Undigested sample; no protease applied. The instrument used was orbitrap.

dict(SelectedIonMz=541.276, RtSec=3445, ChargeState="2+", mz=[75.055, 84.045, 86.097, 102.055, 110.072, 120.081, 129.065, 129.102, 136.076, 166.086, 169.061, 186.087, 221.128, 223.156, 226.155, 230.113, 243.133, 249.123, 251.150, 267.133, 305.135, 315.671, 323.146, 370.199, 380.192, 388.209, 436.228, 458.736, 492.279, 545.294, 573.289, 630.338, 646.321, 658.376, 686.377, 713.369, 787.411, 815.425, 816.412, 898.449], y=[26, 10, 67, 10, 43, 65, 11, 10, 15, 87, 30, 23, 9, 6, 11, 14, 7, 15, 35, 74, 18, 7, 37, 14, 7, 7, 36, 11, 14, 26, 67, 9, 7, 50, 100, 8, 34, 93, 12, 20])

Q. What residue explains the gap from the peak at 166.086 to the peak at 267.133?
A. The gap equals 101.047 and corresponds to threonine (T), which has a residue mass of 101.048.

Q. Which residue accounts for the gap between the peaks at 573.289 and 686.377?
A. They sit 113.088 apart, and that matches leucine or isoleucine (L/I) (residue mass 113.084).

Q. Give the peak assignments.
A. y1 +F at 166.086; y2 +T at 267.133; y5 +HLE at 646.321; b2 +GQ at 186.087; b3 +H at 323.146; b4 +L at 436.228; b5 +H at 573.289; b6 +L at 686.377; b8^2+ +ET at 458.736; y2-H2O at 249.123; b2-NH3 at 169.061; b3-H2O at 305.135; b8-H2O at 898.449; a5 at 545.294; a6 at 658.376; int HL-CO at 223.156; int LE at 243.133; int HL at 251.150; int HLE at 380.192; int HLH at 388.209; imm. E-H2O at 84.045; imm. L/I at 86.097; imm. E at 102.055; imm. H at 110.072; imm. F at 120.081

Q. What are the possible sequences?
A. GQHLHLETF, high, 99%

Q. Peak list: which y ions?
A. y1, y2 and y5.

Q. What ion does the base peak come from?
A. At m/z 686.377: b6, corresponding to the first 6 residues (GQHLHL), charge 1+.